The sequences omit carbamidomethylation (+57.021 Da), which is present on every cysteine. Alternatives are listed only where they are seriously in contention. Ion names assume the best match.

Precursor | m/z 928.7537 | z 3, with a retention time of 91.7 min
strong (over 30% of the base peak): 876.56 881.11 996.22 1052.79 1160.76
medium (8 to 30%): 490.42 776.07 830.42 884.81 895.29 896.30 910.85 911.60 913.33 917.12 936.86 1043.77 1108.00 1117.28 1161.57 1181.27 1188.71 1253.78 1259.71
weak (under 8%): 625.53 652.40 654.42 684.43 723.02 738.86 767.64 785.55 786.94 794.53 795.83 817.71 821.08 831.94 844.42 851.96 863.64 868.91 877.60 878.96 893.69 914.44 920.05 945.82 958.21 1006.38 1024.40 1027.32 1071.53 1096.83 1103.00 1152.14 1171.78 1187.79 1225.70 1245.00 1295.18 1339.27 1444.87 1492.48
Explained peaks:
490.42 → y8^2
776.07 → y14^2
881.11 → y16^2
996.22 → y18^2
1052.79 → y19^2
1117.28 → y20^2
1160.76 → y21^2
1253.78 → y23^2
895.29 → b8
1024.40 → b9
1108.00 → y20-H2O^2
1006.38 → b9-H2O
936.86 → y17-H2O^2 or y17-NH3^2
1043.77 → y19-H2O^2 or b20-H2O^2
896.30 → b8+i
Call: DYGESELTEPLPDSASNPDSDYRVK, 90%
Modifications: none
Elemental formula: C118H178N30O48
Error: -0.6 ppm
Matched intensity: 54%
Backbone bonds with an ion: 9 of 24
Neutral mass: 2783.239 Da
Residues whose order the peaks leave open: D1-Y2, G3-E4, P10-L11, P12-N17, P18-K25

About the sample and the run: This sample is of Staphylococcus aureus subsp. aureus str. Newman origin. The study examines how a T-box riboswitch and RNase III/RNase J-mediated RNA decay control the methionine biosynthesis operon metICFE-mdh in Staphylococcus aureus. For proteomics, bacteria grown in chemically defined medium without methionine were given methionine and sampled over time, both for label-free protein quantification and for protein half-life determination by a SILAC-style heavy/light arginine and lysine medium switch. The digestion used trypsin. Dissociation method: CID. Low-resolution MS/MS; allow 0.5 m/z on fragment masses.